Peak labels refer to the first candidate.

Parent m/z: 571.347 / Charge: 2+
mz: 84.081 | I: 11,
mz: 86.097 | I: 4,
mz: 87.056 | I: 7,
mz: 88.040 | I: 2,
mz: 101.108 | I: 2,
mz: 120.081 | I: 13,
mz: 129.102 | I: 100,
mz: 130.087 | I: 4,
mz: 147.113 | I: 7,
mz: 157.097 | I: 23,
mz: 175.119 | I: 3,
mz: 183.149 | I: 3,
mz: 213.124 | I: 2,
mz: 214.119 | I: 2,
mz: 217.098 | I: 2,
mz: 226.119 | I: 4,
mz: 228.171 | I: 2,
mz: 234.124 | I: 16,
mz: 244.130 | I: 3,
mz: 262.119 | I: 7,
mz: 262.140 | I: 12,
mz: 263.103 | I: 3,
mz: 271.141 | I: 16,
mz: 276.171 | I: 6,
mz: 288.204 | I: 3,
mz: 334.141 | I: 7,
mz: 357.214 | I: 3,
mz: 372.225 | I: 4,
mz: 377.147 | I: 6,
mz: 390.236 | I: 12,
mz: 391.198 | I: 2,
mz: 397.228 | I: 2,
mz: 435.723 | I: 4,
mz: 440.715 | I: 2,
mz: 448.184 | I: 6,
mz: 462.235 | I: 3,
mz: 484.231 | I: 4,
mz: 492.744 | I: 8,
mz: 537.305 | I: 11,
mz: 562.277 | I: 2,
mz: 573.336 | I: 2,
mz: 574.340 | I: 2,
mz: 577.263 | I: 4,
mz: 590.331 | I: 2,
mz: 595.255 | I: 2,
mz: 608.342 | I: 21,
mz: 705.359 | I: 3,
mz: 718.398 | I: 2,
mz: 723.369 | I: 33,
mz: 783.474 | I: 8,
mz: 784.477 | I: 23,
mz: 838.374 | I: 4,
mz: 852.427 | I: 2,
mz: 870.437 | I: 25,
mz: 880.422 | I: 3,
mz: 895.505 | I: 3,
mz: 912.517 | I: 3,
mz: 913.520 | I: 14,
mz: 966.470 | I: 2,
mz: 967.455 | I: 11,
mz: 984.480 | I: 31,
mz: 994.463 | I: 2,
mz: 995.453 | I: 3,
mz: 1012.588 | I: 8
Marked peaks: -
Call: unknown
Neutral mass: 1140.679 Da

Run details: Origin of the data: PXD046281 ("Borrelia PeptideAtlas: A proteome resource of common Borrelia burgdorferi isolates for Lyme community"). The sample under study is from Borreliella burgdorferi. Sample details: run type: fraction series; strain: B31-5A4; extract: total proteome, high pH reversed-phase fractionation; fraction: fraction 2.